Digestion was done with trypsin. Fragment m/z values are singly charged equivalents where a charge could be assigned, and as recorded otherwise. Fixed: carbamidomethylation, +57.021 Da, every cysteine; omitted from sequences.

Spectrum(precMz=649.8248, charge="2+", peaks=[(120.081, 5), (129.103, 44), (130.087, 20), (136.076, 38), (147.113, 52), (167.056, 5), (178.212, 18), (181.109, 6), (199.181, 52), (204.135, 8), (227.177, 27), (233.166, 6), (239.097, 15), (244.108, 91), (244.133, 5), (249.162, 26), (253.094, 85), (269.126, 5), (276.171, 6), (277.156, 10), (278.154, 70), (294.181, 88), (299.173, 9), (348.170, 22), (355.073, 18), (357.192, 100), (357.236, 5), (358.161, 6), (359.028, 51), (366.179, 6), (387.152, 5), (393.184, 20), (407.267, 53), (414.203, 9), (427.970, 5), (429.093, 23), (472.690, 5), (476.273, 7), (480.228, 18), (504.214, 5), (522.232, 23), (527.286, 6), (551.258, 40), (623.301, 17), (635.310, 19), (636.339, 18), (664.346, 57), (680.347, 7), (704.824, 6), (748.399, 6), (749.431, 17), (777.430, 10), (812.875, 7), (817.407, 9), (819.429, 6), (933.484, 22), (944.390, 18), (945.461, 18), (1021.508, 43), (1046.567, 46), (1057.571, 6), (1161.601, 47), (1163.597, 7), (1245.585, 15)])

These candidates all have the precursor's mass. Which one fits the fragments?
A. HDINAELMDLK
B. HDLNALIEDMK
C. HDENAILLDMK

B - HDLNALIEDMK. Matching the b and y ions to the spectrum gives 10 for A, 17 for B and 7 for C.

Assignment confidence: near certain, 99%
Ions assigned:
129.10,y1-H2O+
130.09,y1-NH3+
147.11,y1+
199.18,int(LI-CO)
227.18,int(LI)
253.09,b2+
278.15,y2+
299.17,int(LNA)
348.17,b3-H2O+
358.16,int(IED)
366.18,b3+
393.18,y3+
414.20,int(DLNA)
480.23,b4+
504.21,y4-H2O+
522.23,y4+
551.26,b5+
635.31,y5+
664.35,b6+
748.40,y6+
749.43,a7+
777.43,b7+
819.43,y7+
933.48,y8+
1021.51,b9+
1046.57,y9+
1161.60,y10+